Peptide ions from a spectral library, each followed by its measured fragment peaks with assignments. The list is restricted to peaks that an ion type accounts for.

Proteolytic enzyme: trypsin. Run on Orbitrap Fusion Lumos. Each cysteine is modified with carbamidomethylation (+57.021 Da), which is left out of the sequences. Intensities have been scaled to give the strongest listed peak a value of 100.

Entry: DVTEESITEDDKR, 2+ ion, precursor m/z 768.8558
102.05 3 imm E
175.12 20 y1
187.11 70 a2
203.10 15 int. TE-CO
213.09 11 int. TE-H2O
215.10 37 b2
231.10 32 int. TE
241.08 4 int. EE-H2O
259.09 7 int. EE
298.14 24 b3-H2O
303.21 80 y2
316.15 19 b3
328.11 6 int. EES-H2O
342.13 4 int. TEE-H2O
346.12 3 int. EES
360.14 17 int. TEE
418.24 16 y3
427.18 17 b4-H2O
445.19 9 b4
447.17 5 int. TEES
533.27 13 y4
556.23 5 b5-H2O
574.23 6 b5
643.26 10 b6-H2O
661.27 3 b6
745.34 6 y6-H2O
763.36 88 y6
858.43 3 y7-H2O
876.44 37 y7
945.46 3 y8-H2O
946.45 4 y8-NH3
963.47 100 y8
1074.50 22 y9-H2O
1092.51 73 y9
1203.55 8 y10-H2O
1204.54 3 y10-NH3
1221.56 38 y10
1304.60 4 y11-H2O
1322.60 68 y11
1536.70 15 precursor
Conf.: 99%

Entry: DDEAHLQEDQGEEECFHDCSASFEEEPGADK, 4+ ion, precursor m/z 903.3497
101.07 5 imm Q
102.05 12 imm E
110.07 15 imm H
120.08 31 imm F
129.10 4 y1-H2O
147.11 4 y1
187.07 4 int. GE
203.07 6 a2
226.12 7 int. PGA
231.06 6 b2
241.08 9 int. EE-H2O
244.09 5 int. DQ
244.13 5 y5++
249.12 4 int. FE-CO
251.15 5 int. HL
259.09 5 int. EE
262.14 12 y2
277.12 5 int. FE
333.18 5 y3
341.14 24 b6++
360.10 5 b3
390.19 10 y4
469.24 8 y5-H2O
487.25 100 y5
540.20 8 a5
568.20 21 b5
598.28 11 y6-H2O
599.27 3 y6-NH3
616.30 11 y6
681.28 22 b6
727.33 4 y7-H2O
745.33 21 y7
809.34 20 b7
839.83 4 y15++
856.36 7 y8-H2O
874.38 22 y8
913.37 3 y16++
921.36 3 b8-NH3
938.38 20 b8
1021.44 14 y9
1053.41 25 b9
1108.48 7 y10
1172.91 4 b19++
1181.46 5 b10
1207.42 7 b20-H2O++
1216.44 7 b20++
2243.85 7 y19
2571.92 16 b22-H2O
Conf.: 99%

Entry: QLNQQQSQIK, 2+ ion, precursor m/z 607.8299
101.07 17 a1
129.10 35 y1-H2O
130.09 23 y1-NH3
147.11 67 y1
198.09 10 int. QS-H2O
214.15 67 a2
216.10 31 int. QS
224.14 24 b2-H2O
225.12 21 b2-NH3
242.15 20 b2
243.11 16 int. NQ
260.20 40 y2
339.16 28 b3-NH3
344.15 23 int. QQS
356.19 23 b3
371.23 11 y3-NH3
388.26 11 y3
421.23 9 y7-H2O++
466.24 10 b4-H2O
467.22 18 b4-NH3
475.29 56 y4
484.25 11 b4
586.32 19 y5-NH3
595.28 14 b5-NH3
603.35 47 y5
714.38 31 y6-NH3
722.35 20 b6-H2O
731.40 46 y6
809.39 9 b7-H2O
842.44 31 y7-NH3
859.46 27 y7
937.45 26 b8-H2O
956.48 24 y8-NH3
973.50 100 y8
Conf.: 99%

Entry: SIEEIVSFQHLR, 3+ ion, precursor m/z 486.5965
102.05 3 imm E
110.07 4 imm H
120.08 9 imm F
173.13 100 a2
175.12 11 y1
201.12 14 b2
288.20 3 y2
342.20 4 int. EIV
372.18 6 int. IEE
425.26 10 y3
443.75 3 y7++
536.30 4 y4-NH3
553.32 13 y4
700.39 16 y5
787.42 84 y6
886.49 42 y7
Conf.: 99%

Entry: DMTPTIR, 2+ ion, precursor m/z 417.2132
104.05 4 imm M
158.09 3 y1-NH3
171.11 4 int. TP-CO
175.12 20 y1
181.10 3 int. TP-H2O
199.11 5 int. TP
219.08 72 a2
229.06 2 b2-H2O
243.66 22 y4++
247.07 21 b2
271.18 3 y2-NH3
285.17 4 y5-H2O++
288.20 6 y2
294.18 5 y5++
348.12 3 b3
350.69 2 y6-H2O++
389.25 17 y3
468.29 5 y4-H2O
469.28 8 y4-NH3
486.30 100 y4
569.34 2 y5-H2O
570.33 2 y5-NH3
587.35 42 y5
700.38 2 y6-H2O
Conf.: 99%